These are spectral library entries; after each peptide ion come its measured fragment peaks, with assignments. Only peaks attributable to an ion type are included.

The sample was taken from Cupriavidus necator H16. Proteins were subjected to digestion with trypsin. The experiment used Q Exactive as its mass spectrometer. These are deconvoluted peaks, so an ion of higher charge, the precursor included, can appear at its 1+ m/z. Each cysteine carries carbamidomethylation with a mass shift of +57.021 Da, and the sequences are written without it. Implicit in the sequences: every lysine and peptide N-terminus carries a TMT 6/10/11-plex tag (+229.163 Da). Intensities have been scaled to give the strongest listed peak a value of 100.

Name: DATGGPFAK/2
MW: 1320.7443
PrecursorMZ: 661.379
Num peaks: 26
120.081 2 Imm-F
216.099 1 internal-TGG
230.171 38 intact tag
317.203 1 a1
345.198 15 b1
376.277 15 y1
388.240 5 a2
416.235 7 b2
447.314 7 y2
489.288 2 y8++
517.283 5 b3
574.304 5 b4
594.381 1 y3
603.330 1 a5
631.325 8 b5
691.436 6 y4
728.378 1 b6
748.457 4 y5
805.479 8 y6
847.452 4 a7
875.447 5 b7
906.527 5 y7
918.485 1 a8
946.484 4 b8
977.563 6 y8
1321.751 100 parent
Confidence: confident, 99%

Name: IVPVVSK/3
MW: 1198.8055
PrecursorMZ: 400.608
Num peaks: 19
159.114 1 internal-VS-CO
169.135 3 internal-VP-CO
187.109 1 internal-VS
197.130 2 internal-VP
230.172 44 intact tag
315.262 14 a1
343.257 37 b1
376.278 29 y1
414.330 7 a2
420.283 2 y6-H2O++
442.325 100 b2
445.299 1 y2-H2O
463.310 62 y2
539.378 7 b3
544.368 2 y3-H2O
562.379 25 y3
610.452 10 a4
638.447 23 b4
661.449 2 y4
Confidence: confident, 99%

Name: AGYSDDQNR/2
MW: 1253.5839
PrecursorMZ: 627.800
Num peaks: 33
101.072 4 Imm-Q
112.088 9 Imm-R-NH3
136.074 100 Imm-Y
157.109 1 y1-H2O
158.093 9 y1-NH3
175.120 28 y1
203.067 2 internal-SD
230.171 46 intact tag
243.110 1 internal-QN
244.094 2 internal-DQ
272.136 4 y2-NH3
273.214 7 a1
289.163 2 y2
301.209 7 b1
318.096 1 internal-SDD
330.235 1 a2
358.231 5 b2
399.213 3 y3-H2O
400.194 3 y3-NH3
417.222 22 y3
493.300 4 a3
521.296 7 b3
532.249 11 y4
608.325 4 b4
618.795 1 parent-H2O++
619.289 2 parent-NH3++
723.352 12 b5
734.306 2 y6
838.379 16 b6
954.391 5 y8
966.434 2 b7
1080.479 2 b8
1254.593 50 parent
Confidence: confident, 99%